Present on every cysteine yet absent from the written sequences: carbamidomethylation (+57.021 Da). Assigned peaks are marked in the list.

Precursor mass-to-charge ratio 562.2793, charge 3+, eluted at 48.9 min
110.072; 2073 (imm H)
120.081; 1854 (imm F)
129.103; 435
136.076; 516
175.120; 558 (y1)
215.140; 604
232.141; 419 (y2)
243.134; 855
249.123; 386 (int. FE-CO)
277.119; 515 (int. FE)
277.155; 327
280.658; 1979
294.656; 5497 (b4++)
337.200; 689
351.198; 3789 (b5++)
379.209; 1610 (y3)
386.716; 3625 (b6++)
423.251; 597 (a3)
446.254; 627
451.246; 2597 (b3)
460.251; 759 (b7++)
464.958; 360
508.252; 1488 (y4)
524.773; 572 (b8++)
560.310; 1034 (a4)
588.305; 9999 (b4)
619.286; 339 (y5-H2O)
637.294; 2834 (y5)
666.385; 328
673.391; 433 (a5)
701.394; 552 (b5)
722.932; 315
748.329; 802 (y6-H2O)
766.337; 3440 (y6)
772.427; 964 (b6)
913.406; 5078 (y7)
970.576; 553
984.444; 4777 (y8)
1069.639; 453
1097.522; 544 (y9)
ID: RFFHLAFEEEFGR (confidence 99%)
Modified residues: none
Elemental formula: C80H109N21O20
Precursor error: +0.2 ppm
Intensity explained: 88%
Bond coverage: 10 of 12
Protein match: Eukaryotic translation initiation factor 3 subunit I (EIF3I, Q13347)
Residues: 268-280
Residues whose order the peaks leave open: R1-F3

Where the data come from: The sample material stems from Homo sapiens. Fragmentation | HCD.